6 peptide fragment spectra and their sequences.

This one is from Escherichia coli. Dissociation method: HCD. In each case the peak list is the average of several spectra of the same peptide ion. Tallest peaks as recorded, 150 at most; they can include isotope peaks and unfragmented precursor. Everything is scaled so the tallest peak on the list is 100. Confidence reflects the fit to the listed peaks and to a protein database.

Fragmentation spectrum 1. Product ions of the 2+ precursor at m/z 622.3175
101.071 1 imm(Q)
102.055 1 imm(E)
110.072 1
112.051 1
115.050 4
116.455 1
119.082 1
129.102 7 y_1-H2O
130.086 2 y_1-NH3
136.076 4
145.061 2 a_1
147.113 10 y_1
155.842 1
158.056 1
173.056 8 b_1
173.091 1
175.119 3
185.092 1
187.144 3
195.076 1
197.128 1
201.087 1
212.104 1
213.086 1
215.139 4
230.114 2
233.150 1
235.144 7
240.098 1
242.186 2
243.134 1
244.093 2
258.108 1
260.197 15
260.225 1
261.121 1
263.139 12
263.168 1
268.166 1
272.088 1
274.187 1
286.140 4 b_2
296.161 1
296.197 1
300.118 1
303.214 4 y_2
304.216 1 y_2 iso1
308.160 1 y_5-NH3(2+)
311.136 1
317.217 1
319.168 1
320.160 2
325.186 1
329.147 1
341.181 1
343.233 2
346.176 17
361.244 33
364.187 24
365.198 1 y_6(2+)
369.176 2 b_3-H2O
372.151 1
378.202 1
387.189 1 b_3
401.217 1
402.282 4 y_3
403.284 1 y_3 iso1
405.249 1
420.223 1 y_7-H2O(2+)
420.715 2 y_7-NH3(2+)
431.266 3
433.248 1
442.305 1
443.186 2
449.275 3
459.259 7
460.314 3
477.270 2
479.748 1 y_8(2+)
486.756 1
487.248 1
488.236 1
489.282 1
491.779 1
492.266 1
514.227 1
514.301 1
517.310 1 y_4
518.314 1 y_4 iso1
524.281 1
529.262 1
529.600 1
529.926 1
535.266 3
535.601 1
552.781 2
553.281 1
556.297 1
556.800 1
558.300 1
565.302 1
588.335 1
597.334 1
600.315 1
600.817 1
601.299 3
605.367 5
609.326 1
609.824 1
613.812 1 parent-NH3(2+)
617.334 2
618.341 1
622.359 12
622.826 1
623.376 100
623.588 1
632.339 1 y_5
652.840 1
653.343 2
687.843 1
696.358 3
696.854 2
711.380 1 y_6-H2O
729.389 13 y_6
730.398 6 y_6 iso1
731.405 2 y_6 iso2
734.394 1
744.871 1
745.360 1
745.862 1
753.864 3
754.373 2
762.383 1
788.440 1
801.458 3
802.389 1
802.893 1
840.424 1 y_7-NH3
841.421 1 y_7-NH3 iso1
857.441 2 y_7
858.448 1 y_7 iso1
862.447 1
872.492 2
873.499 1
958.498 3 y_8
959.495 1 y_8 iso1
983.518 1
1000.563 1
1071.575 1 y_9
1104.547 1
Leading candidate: (carb)-ELTQPDDVRK
Chance of being right: 0.99
Other contenders: none close

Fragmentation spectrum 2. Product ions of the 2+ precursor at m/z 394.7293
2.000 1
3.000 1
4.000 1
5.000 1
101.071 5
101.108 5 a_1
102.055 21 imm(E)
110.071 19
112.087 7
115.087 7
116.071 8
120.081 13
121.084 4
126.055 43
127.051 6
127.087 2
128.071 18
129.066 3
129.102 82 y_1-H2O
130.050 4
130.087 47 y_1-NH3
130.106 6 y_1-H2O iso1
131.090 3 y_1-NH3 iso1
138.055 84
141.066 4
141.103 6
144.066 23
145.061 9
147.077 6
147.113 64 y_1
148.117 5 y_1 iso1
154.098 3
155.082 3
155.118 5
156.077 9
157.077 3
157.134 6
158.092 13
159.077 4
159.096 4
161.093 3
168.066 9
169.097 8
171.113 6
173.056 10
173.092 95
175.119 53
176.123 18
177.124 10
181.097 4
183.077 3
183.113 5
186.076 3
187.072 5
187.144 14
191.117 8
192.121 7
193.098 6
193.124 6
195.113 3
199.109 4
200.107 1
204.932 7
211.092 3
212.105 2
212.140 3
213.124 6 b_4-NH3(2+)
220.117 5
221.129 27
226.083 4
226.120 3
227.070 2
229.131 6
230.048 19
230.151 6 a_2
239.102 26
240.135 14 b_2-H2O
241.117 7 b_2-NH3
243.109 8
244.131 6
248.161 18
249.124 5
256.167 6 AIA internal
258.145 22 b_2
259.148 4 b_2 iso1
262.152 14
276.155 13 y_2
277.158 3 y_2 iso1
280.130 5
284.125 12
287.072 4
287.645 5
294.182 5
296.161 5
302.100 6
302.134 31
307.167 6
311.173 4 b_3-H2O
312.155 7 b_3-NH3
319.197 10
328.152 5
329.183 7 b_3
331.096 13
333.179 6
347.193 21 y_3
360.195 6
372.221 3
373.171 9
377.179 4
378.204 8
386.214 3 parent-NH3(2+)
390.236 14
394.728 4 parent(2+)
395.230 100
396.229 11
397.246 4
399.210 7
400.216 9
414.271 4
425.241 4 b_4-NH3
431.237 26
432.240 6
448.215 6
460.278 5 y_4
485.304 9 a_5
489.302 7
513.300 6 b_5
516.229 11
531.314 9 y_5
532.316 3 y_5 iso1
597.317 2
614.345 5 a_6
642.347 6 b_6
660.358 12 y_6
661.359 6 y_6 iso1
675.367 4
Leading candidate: KEAIAEK
Chance of being right: 0.99
Other contenders: none close

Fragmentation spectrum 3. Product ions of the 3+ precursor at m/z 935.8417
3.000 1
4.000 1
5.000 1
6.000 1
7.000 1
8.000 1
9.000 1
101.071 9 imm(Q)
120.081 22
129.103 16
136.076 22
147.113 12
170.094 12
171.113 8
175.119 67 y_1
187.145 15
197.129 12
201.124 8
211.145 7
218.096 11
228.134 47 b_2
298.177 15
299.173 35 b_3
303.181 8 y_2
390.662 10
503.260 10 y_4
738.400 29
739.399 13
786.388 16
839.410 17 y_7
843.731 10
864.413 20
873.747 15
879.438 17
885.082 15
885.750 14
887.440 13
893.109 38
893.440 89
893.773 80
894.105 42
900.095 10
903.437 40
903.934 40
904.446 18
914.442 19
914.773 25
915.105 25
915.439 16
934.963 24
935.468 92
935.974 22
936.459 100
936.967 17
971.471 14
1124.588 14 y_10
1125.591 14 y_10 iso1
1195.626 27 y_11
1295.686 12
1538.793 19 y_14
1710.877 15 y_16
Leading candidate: LNALAAITLTLTADEVATALAQHAEQR
Chance of being right: 0.90
Other contenders: none close

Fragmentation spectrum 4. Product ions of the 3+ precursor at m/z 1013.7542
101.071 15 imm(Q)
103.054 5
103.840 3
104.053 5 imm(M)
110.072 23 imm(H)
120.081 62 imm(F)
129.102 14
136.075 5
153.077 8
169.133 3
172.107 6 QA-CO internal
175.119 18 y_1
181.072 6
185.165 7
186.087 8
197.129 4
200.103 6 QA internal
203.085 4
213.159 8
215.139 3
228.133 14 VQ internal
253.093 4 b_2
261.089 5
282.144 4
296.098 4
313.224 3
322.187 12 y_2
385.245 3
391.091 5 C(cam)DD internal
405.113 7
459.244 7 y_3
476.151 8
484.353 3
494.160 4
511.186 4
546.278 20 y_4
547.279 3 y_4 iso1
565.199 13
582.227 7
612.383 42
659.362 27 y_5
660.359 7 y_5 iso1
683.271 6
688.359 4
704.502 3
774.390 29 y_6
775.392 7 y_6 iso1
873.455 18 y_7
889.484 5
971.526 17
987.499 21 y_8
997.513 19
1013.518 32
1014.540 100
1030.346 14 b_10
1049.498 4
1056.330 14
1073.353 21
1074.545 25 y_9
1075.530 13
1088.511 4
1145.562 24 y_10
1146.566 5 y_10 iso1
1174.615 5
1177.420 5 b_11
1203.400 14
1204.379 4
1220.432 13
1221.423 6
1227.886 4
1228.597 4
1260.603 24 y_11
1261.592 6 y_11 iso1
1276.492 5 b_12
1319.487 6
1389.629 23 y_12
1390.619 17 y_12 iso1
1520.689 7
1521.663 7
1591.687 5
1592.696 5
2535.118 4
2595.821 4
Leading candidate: HDGSAATC(cam)DDFVQAM(co2)EDASNVDLSHFR
Chance of being right: 0.99
Other contenders: none close

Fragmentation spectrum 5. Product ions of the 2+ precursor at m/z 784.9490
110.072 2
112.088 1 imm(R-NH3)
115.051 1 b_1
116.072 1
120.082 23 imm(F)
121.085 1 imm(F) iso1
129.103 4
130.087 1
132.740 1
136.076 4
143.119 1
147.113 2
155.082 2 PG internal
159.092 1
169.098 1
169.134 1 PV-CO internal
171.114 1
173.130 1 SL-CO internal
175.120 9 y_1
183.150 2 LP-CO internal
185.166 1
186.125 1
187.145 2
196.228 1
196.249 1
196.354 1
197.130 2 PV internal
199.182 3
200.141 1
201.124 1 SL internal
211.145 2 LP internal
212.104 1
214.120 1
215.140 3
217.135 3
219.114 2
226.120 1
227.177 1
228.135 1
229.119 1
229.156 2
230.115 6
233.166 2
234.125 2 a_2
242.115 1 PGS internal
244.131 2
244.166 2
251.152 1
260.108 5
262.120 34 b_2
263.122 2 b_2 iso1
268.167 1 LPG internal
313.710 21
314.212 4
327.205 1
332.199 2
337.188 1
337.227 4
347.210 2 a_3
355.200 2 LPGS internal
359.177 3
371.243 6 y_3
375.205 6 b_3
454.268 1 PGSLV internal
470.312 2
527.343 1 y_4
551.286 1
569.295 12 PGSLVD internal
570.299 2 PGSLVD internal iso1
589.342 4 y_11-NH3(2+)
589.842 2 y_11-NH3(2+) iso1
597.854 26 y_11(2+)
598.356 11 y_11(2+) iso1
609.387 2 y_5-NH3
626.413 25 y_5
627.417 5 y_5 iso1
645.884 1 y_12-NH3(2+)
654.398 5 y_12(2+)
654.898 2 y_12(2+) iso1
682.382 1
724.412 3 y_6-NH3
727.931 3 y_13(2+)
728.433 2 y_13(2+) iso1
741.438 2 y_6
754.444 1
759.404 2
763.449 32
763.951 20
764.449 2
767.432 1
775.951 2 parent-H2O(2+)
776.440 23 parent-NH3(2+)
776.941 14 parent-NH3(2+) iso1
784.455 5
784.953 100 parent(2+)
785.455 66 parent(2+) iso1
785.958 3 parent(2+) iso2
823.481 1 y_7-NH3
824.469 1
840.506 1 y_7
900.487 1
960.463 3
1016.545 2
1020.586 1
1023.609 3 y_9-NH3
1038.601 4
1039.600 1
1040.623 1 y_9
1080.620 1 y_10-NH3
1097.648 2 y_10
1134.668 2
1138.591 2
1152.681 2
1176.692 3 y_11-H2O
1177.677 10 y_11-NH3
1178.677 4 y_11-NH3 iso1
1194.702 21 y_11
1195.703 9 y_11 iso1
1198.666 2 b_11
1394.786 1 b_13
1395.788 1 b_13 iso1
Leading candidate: (carb)-AFLPGSLVDVRPVR
Chance of being right: 0.99
Other contenders: none close

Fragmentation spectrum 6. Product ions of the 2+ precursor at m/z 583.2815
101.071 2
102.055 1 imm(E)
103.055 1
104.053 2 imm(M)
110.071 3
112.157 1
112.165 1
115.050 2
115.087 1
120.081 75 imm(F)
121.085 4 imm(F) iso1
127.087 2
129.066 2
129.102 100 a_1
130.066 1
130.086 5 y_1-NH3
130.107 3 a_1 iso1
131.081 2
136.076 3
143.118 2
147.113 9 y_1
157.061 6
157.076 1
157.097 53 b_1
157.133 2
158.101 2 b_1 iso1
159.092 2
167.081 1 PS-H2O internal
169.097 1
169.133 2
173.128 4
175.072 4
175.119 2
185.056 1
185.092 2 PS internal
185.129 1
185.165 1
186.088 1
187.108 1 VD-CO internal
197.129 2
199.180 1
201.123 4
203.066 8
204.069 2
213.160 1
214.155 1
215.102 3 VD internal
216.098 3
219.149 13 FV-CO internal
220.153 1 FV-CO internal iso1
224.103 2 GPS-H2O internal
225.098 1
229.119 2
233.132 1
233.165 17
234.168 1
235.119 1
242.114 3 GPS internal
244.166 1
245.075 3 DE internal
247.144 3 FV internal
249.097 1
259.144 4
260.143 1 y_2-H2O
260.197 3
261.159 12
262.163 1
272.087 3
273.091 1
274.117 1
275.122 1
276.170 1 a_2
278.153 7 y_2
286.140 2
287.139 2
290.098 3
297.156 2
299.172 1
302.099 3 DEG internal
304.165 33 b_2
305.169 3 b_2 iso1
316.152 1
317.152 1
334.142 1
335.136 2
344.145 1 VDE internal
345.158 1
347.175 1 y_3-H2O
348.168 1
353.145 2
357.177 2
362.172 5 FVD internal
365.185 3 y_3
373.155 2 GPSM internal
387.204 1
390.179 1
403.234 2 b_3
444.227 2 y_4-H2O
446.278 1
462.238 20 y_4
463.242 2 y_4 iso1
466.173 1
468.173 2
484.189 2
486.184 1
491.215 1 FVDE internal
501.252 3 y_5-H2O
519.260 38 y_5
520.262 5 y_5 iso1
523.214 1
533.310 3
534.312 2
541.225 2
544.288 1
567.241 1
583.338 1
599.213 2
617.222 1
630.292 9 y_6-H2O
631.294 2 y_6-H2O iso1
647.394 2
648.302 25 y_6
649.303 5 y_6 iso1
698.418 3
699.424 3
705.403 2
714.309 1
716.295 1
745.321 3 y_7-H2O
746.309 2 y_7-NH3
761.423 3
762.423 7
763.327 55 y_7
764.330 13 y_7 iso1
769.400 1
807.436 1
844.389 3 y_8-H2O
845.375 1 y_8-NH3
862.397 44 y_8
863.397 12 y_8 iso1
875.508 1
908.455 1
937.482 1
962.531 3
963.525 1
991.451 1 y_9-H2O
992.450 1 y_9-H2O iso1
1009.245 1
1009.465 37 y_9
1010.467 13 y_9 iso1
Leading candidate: (carb)-IFVDEGPSMK
Chance of being right: 0.99
Other contenders: none close